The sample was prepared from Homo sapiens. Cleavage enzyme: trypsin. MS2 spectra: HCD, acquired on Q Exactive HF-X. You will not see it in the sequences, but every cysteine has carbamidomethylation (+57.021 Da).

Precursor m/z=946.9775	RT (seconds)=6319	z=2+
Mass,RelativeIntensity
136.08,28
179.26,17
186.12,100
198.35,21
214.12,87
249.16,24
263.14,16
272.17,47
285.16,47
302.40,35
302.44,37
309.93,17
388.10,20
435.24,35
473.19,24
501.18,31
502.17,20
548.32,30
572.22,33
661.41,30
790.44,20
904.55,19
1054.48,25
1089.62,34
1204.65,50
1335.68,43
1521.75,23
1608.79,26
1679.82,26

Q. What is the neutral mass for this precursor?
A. Using (m/z − 1.00728) × 2, the mass is 1891.940 Da.

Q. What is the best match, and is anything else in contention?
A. {"NVASGEMN[+0.9840]SVLEILYPR": "99%"}

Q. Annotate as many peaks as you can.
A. {"136.08": "imm Y", "186.12": "a2", "214.12": "b2", "272.17": "y2", "285.16": "b3", "435.24": "y3", "548.32": "y4", "661.41": "y5", "790.44": "y6", "1089.62": "y9", "1204.65": "y10", "1335.68": "y11", "1521.75": "y13", "1608.79": "y14", "1679.82": "y15"}

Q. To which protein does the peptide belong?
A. Cartilage acidic protein 1 (CRTAC1, Q9NQ79), residues 516 to 532.

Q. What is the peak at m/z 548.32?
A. The peak at m/z 548.32 is y4: the last 4 residues (LYPR), charge 1+.

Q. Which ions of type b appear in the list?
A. b2 and b3.